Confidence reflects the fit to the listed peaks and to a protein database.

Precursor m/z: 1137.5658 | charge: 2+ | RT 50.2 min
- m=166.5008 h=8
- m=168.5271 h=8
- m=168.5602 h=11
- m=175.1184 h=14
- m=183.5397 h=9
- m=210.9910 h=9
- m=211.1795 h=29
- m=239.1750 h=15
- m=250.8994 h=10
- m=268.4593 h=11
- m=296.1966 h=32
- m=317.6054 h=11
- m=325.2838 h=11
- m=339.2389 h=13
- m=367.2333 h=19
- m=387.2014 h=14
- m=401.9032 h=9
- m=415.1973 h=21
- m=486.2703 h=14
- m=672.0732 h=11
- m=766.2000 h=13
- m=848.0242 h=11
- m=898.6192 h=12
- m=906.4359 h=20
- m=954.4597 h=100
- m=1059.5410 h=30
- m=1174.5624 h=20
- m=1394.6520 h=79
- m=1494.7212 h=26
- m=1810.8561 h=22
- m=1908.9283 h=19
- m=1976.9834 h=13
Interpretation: (+26)-LVGAPPGYVGYDEGGQLTEAVR (35%); none of these (65%)
What each peak is:
| m/z | ion |
|---|---|
| 175.12 | y1 |
| 1059.54 | y10 |
| 1174.56 | y11 |
| 1394.65 | y13 |
| 1810.86 | y17 |
| 954.46 | y18 2+ |
| 239.18 | b2 |
| 296.20 | b3 |
| 367.23 | b4 |
| 211.18 | a2 |
| 339.24 | a4 |
| 415.20 | internal-PPGY |

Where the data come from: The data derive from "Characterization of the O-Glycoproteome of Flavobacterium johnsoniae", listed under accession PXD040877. The analysed material came from Flavobacterium johnsoniae UW101. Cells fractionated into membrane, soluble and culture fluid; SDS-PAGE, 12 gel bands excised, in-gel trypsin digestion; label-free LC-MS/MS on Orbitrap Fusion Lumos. Conditions of this sample: strain: UW101; extract: SDS-PAGE gel bands, trypsin digest. Digestion was done with trypsin. Analysis was carried out on Orbitrap Fusion Lumos.